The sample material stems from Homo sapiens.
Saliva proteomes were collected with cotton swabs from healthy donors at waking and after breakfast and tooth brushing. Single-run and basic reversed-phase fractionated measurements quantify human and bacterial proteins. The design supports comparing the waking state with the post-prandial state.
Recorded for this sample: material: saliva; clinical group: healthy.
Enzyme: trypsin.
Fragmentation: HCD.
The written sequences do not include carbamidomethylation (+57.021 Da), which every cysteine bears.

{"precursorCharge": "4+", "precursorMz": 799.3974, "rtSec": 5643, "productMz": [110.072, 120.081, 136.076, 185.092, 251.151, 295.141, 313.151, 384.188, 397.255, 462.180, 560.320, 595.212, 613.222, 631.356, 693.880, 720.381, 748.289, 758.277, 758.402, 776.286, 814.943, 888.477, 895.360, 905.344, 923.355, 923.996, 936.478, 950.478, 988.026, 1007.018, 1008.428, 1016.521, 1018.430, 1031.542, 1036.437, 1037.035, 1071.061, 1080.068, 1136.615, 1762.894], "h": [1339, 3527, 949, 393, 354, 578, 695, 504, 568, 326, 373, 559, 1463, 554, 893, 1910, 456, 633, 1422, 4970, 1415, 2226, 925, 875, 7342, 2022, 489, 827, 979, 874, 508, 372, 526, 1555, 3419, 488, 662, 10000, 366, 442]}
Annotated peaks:
y3 +HLK 397.255
y4 +Y 560.320
y5 +A 631.356
y12^2 693.880
y13^2 +E 758.402
y14^2 +L 814.943
y15^2 +F 888.477
y16^2 +A 923.996
y17^2 +Q 988.026
y18^2 +S 1031.542
y19^2 +P 1080.068
y19^3 720.381
y20^2 +I 1136.615
b6 613.222
b7 +Y 776.286
b8 +F 923.355
b8^2 462.180
b9 +I 1036.437
y19-18^2 1071.061
b6-18 595.212
b7-18 758.277
b8-18 905.344
b9-18 1018.430
a7 748.289
a8 895.360
PS internal 185.092
HL internal 251.151
PSQ-18 internal 295.141
PSQ internal 313.151
PSQA internal 384.188
imm(H) 110.072
imm(F) 120.081
imm(Y) 136.076
Proposed sequence: HSASDDYFIPSQAFLEAERAQSIAYHLK (prob. 99%)
PTMs: none
Backbone bonds with an ion: 14 of 27
From protein: SPARC-like protein 1 (SPARCL1, Q14515)
Location: 355-382
Species: Homo sapiens
Measured neutral mass: 3193.560 Da